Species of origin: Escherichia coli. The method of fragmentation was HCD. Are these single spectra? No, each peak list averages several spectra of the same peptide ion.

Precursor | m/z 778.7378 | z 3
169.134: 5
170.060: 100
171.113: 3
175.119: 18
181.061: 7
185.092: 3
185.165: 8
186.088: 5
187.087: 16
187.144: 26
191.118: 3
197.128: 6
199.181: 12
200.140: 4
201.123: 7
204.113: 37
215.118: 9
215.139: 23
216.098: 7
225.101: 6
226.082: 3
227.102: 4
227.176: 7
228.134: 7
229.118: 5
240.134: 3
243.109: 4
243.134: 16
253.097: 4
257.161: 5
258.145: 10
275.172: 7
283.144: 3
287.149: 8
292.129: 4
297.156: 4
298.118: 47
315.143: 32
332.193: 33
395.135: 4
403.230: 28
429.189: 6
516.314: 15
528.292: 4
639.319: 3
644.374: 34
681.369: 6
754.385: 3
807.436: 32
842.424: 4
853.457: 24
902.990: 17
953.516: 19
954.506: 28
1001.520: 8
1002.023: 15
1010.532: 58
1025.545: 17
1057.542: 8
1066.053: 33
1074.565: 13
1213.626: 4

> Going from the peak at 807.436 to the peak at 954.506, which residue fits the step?
Gap: 147.070 | Match: phenylalanine (F) | Residue mass: 147.068

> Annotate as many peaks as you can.
275.172	y2 +QK
332.193	y3 +G
403.230	y4 +A
516.314	y5 +L
644.374	y7 +GA
807.436	y8 +Y
954.506	y9 +F
1025.545	y10 +A
853.457	y16++
902.990	y17++ +V
953.516	y18++ +T
1010.532	y19++ +N
1074.565	y20++ +Q
315.143	b2 +WQ
429.189	b3 +N
842.424	b7
257.161	y2-H2O
258.145	y2-NH3
1066.053	y20-NH3++
298.118	b2-NH3
287.149	a2
186.088	int. GQ
201.123	int. TV
215.118	int. QN-CO
215.139	int. EL-CO
216.098	int. NT
227.102	int. PE
243.109	int. QN
243.134	int. EL
292.129	int. YGA

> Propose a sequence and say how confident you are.
WQNTVGRPELQAFYGALAGQK (prob. 99%)

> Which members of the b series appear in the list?
b2, b3 and b7.